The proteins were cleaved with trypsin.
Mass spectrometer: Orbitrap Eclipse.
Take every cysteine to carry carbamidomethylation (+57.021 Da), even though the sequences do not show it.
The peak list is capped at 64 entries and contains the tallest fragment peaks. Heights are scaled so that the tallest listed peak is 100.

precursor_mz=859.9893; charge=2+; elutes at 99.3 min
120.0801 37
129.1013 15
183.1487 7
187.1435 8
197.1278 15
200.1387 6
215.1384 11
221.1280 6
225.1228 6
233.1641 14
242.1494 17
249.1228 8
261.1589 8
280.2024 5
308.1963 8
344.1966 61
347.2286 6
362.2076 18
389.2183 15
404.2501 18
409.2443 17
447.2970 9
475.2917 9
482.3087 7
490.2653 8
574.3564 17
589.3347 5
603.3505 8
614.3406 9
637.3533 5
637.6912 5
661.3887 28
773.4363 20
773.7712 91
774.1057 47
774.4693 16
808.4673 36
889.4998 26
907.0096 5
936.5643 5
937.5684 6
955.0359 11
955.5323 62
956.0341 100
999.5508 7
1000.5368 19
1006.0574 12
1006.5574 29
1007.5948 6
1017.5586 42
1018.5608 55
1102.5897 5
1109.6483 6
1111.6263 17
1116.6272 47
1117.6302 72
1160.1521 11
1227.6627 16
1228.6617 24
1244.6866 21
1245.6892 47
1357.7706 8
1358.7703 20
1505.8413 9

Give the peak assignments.
344.1966: b3-H2O
1116.6272: y11
1017.5586: y10
120.0801: imm(F)
661.3887: y7
889.4998: y9
1244.6866: y12
1000.5368: y10-NH3
362.2076: b3
404.2501: y4
574.3564: y6
774.4693: y8
1227.6627: y12-NH3
129.1013: y1-H2O
197.1278: b2-H2O
389.2183: FLQ internal
215.1384: b2
475.2917: b4
447.2970: a4
490.2653: TFLQ internal
1357.7706: y13
603.3505: b5
187.1435: a2
999.5508: y10-H2O
347.2286: y3

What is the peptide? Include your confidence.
{"ITFLQVQDISGLGSLK": "99%"}

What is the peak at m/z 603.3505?
At m/z 603.3505: b5, corresponding to the first 5 residues (ITFLQ), charge 1+.

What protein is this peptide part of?
Uncharacterized protein (KIW84_064018, A0A9D5AAH8, Pisum sativum), residues 150 to 165.

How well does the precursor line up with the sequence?
+1.5 ppm, based on a calculated m/z of 859.9880.

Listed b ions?
b2, b3, b4 and b5.